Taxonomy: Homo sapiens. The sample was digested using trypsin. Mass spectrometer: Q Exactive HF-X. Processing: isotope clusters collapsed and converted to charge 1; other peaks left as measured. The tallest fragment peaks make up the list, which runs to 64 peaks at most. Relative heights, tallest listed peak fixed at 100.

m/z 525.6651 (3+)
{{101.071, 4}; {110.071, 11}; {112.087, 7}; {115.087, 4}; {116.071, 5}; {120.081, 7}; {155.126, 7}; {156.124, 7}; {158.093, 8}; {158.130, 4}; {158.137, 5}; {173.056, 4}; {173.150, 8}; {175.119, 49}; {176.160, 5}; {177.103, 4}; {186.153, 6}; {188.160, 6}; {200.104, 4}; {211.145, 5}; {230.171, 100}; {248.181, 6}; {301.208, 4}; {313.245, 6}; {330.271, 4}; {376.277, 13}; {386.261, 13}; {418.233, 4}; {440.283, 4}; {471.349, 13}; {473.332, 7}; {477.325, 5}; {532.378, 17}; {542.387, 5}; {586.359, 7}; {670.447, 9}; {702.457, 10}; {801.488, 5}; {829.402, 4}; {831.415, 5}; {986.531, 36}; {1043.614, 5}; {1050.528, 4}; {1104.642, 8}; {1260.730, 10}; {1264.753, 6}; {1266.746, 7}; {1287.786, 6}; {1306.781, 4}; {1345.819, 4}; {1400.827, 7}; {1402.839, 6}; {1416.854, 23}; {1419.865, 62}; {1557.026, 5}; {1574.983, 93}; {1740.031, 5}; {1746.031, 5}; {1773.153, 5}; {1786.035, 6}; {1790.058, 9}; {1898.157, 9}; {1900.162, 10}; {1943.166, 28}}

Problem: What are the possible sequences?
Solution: LK[TMT6plex]AQMIEK[TMT6plex]R - 99%

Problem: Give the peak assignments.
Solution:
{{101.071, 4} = Imm-Q; {110.071, 11} = ?; {112.087, 7} = Imm-R-NH3; {115.087, 4} = ?; {116.071, 5} = ?; {120.081, 7} = ?; {155.126, 7} = ?; {156.124, 7} = ?; {158.093, 8} = y1-NH3; {158.130, 4} = ?; {158.137, 5} = ?; {173.056, 4} = ?; {173.150, 8} = ?; {175.119, 49} = y1; {176.160, 5} = ?; {177.103, 4} = ?; {186.153, 6} = ?; {188.160, 6} = ?; {200.104, 4} = ?; {211.145, 5} = ?; {230.171, 100} = tag ion; {248.181, 6} = ?; {301.208, 4} = ?; {313.245, 6} = ?; {330.271, 4} = ?; {376.277, 13} = ?; {386.261, 13} = ?; {418.233, 4} = ?; {440.283, 4} = ?; {471.349, 13} = b2; {473.332, 7} = ?; {477.325, 5} = ?; {532.378, 17} = y2; {542.387, 5} = b3; {586.359, 7} = ?; {670.447, 9} = b4; {702.457, 10} = ?; {801.488, 5} = b5; {829.402, 4} = ?; {831.415, 5} = ?; {986.531, 36} = ?; {1043.614, 5} = b7; {1050.528, 4} = ?; {1104.642, 8} = y7; {1260.730, 10} = ?; {1264.753, 6} = ?; {1266.746, 7} = ?; {1287.786, 6} = ?; {1306.781, 4} = ?; {1345.819, 4} = ?; {1400.827, 7} = ?; {1402.839, 6} = ?; {1416.854, 23} = ?; {1419.865, 62} = ?; {1557.026, 5} = ?; {1574.983, 93} = p; {1740.031, 5} = ?; {1746.031, 5} = ?; {1773.153, 5} = ?; {1786.035, 6} = ?; {1790.058, 9} = ?; {1898.157, 9} = ?; {1900.162, 10} = ?; {1943.166, 28} = ?}